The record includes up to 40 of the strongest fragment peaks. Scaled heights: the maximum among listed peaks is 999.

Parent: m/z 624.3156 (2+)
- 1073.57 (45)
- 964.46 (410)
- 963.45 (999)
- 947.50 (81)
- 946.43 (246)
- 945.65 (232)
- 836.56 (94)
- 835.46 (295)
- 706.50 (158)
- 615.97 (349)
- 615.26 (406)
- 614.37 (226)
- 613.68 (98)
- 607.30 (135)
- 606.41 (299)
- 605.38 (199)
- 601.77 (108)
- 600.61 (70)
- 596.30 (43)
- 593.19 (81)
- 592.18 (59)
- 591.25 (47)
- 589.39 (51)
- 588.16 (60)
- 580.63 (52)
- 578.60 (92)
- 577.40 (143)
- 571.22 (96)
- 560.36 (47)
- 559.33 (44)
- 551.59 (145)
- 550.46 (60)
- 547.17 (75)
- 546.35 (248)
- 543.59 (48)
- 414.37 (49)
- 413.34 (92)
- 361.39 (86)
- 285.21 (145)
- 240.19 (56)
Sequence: [Carbamidomethyl]-VKQEESESVR
Conf.: 0.85
Alternative assignments: anything else (confidence 0.15)
PTMs: carbamidomethylation on the N-terminus
Precursor error: +1.0 ppm
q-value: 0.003
Measured neutral mass: 1246.617 Da
Residues whose order the peaks leave open: S6-E7, S8-R10
Labelled peaks: y8 at 963.45; y8+i at 964.46; precursor-H2O^2 at 615.26; y7 at 835.46; y9^2 at 546.35; y8-NH3 or a8 at 946.43; y6 at 706.50; b2 at 285.21; y5 at 577.40; y7+i at 836.56; b3 at 413.34; y3 at 361.39; y5-NH3 at 560.36; y5-H2O at 559.33

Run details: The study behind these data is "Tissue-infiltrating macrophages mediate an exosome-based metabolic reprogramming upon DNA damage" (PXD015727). Taxon: Mus musculus. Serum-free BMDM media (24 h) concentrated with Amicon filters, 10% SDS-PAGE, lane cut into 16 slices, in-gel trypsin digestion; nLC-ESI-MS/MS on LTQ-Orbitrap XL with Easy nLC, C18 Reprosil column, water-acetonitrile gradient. Sample conditions: run type: fraction series; material: bone marrow-derived macrophage conditioned medium; medium: serum-free medium; time: 24 hours culture; extract: SDS-PAGE gel slices, in-gel trypsin digest. Digested with trypsin. Fragment masses are of low resolution, good to about 0.5 m/z.